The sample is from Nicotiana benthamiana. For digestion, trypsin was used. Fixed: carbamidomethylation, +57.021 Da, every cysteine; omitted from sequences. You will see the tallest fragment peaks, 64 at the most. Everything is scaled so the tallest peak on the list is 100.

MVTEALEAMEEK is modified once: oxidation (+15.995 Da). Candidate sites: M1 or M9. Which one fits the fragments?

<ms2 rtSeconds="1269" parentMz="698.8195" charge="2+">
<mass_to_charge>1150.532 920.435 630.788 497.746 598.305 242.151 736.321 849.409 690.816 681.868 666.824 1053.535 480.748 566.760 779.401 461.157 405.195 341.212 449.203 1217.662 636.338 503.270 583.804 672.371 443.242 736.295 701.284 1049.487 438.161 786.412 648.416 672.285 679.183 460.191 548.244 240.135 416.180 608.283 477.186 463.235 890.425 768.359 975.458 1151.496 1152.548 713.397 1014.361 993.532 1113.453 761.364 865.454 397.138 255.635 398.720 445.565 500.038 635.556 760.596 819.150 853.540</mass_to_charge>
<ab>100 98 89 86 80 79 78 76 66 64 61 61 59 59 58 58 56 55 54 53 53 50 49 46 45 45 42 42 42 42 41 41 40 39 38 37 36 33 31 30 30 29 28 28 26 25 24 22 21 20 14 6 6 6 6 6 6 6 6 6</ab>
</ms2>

Fits M1, not M9: y6 at 736.321, y8 at 920.435 and y10 at 1150.532. The site turns out to be M1: M(ox)VTEALEAMEEK.

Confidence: confident, 99%
What each peak is: 1150.532 y10, 920.435 y8, 736.321 y6, 849.409 y7, 666.824 parent-CH4SO(2+), 566.760 y10-H2O(2+), 405.195 y3, 1049.487 y9, 548.244 b5